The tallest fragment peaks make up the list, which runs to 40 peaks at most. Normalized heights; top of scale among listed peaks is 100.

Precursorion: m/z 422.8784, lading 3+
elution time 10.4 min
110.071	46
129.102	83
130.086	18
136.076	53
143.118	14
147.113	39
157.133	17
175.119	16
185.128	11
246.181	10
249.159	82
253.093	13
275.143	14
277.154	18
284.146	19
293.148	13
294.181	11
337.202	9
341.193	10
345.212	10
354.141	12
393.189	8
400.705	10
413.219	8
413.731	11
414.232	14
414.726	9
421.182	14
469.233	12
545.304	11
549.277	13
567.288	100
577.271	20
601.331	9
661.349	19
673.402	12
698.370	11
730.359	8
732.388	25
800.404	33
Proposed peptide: LTDHPYANHAK (good)
Modifications: none
Elemental formula: C56H83N17O17
Monoisotopic mass: 1265.6153 Da
Error: -1.5 ppm
Intensity explained: 38%
Bonds covered: 4 of 10
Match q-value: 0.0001
From protein: Small ribosomal subunit protein uS9m (A0A7M7LM20)
Protein positions: 231-241
Fragment ions: immonium H (110.071), y1-H2O (129.102), y1-NH3 (130.086), immonium Y (136.076), y1 (147.113), int(TDH) (354.141), y7 2+ (400.705), y8 2+ (469.233), y10 2+ (577.271), y7 (800.404)

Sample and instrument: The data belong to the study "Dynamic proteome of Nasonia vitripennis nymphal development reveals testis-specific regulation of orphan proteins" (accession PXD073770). Species of origin: Nasonia vitripennis. Cleaved with trypsin. Instrument of acquisition: Q Exactive HF.